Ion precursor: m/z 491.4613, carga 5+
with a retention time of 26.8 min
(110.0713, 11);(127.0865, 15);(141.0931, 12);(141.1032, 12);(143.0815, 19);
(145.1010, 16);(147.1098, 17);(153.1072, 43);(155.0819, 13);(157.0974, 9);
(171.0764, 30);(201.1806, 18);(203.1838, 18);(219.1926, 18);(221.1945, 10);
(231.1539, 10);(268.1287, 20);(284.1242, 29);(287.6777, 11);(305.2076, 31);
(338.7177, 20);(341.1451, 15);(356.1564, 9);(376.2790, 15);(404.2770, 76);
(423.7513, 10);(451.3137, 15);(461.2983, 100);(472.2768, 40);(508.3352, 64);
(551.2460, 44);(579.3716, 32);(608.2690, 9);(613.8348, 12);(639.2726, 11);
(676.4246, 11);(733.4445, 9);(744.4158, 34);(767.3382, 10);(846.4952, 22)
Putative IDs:
- (itraq8)-VGP(ox)P(ox)GPSGNAGP(ox)P(ox)GPP(ox)GPAGK(itraq8) (confidence 50%)
- (itraq8)-VGP(ox)P(ox)GP(ox)SGNAGPP(ox)GPP(ox)GPAGK(itraq8) (confidence 15%)
- (itraq8)-VGP(ox)P(ox)GPSGNAGPP(ox)GP(ox)P(ox)GPAGK(itraq8) (confidence 5%)
These differ only in where the modification sits.
Explained peaks, taking the likeliest candidate:
- y1, 451.3137
- y2, 508.3352
- y3, 579.3716
- y4, 676.4246
- y4^2, 338.7177
- y5, 733.4445
- y6, 846.4952
- y6^2, 423.7513
- y7^2, 472.2768
- y10^2, 613.8348
- b1, 404.2770
- b2, 461.2983
- b5, 744.4158
- a1, 376.2790
- int(GP-28), 127.0865
- int(GP(ox)-28), 143.0815
- int(GP), 155.0819
- int(GP(ox)), 171.0764
- int(P(ox)GP), 268.1287
- int(GP(ox)P(ox)), 284.1242
- int(GP(ox)P(ox)G), 341.1451
- int(PSGN), 356.1564
- int(P(ox)P(ox)GPP(ox)G), 551.2460
- tag ion, 305.2076

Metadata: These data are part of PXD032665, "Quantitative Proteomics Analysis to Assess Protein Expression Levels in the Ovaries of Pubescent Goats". Derived from Capra hircus. Digestion: trypsin. What were the spectra measured on? Q Exactive HF.